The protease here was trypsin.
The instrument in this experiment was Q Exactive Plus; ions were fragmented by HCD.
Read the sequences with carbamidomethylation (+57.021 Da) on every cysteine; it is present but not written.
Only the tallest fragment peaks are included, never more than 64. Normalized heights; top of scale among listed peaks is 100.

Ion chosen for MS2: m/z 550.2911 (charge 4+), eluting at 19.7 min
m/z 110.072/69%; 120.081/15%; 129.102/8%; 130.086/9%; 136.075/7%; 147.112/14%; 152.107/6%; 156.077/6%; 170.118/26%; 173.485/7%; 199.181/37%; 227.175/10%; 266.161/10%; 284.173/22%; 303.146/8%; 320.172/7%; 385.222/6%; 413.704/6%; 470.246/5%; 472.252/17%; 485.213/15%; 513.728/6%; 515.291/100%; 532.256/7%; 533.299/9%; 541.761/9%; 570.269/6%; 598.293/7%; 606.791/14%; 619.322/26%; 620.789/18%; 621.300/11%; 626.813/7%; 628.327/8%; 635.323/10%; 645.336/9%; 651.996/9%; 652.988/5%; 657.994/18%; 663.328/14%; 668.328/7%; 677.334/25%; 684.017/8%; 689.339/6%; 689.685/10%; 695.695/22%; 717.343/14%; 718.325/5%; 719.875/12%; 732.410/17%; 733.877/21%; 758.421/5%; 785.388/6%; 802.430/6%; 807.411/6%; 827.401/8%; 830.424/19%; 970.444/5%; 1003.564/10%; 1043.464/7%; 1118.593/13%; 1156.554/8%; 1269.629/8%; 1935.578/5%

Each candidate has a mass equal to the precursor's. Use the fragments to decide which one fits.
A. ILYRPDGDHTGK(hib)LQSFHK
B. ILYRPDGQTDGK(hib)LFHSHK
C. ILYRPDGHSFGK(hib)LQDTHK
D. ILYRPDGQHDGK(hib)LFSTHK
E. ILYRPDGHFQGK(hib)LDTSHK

D, namely ILYRPDGQHDGK(hib)LFSTHK.

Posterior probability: 0.90
Fragment assignments: 110.072 is imm H, 120.081 is imm F, 129.102 is y1-H2O, 130.086 is y1-NH3, 136.075 is imm Y, 147.112 is y1, 199.181 is a2, 227.175 is b2, 266.161 is y2-H2O, 284.173 is y2, 320.172 is int(YR), 385.222 is y3, 472.252 is y4, 532.256 is int(YRPD), 598.293 is b10²⁺, 619.322 is y5, 626.813 is b11²⁺, 628.327 is y10²⁺, 657.994 is y16³⁺, 695.695 is y17³⁺, 732.410 is y6, 733.877 is b12²⁺, 758.421 is b6, 1003.564 is y8, 1118.593 is y9